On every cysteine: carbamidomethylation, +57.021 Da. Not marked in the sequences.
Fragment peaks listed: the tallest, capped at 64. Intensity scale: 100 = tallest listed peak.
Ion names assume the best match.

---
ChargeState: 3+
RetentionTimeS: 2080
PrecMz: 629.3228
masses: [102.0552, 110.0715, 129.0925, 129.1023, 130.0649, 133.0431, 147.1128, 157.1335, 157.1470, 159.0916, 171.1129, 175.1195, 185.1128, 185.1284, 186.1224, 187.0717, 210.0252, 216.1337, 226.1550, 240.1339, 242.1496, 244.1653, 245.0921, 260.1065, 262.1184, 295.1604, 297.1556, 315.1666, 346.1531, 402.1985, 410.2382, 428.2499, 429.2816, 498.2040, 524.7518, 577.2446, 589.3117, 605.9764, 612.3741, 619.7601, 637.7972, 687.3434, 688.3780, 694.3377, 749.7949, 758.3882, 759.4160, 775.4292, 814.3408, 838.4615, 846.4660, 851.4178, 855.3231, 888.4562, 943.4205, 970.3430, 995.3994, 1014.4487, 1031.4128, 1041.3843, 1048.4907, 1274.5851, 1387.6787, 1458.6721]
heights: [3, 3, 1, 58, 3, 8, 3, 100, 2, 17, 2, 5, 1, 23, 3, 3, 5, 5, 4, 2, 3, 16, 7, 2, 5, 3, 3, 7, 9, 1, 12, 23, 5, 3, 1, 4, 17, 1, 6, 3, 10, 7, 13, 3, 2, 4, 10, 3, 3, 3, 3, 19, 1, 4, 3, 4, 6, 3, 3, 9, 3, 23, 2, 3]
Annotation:
ion	m/z
y1	147.11
y2	244.17
y4	429.28
y5	589.31
y5(2+)	295.16
y6	688.38
y7	759.42
y8	888.46
y9	1048.49
y9(2+)	524.75
y11	1274.59
y11(2+)	637.80
y12	1387.68
y12(2+)	694.34
y13(2+)	758.39
y15(2+)	851.42
b2	185.13
b3	242.15
b6	612.37
b8	838.46
y1-H2O	129.10
y2-H2O	226.16
a2	157.13
internal-IG	171.11
internal-GK	186.12
internal-GE	187.07
internal-VC	260.11
internal-GEK-H2O	297.16
internal-GEK	315.17
internal-CGK	346.15
internal-IGEK	428.25
Imm-E	102.06
Imm-C(cam)	133.04
Sequences that fit:
#1 AIGEKLPECEAVCGKPK - almost certain, 99%
Molecular formula: C80H136N22O26S2
Calculated mass: 1884.9438 Da
Mass error: +1.5 ppm
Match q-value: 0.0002

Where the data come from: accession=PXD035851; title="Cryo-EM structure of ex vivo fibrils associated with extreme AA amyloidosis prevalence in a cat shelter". Derived from Felis catus. Conditions of this sample: strain: domestic short hair; material: kidney; health: AA amyloidosis with renal failure; setting: animal shelter. Cleaved with trypsin. MS2 spectra: HCD, acquired on Q Exactive.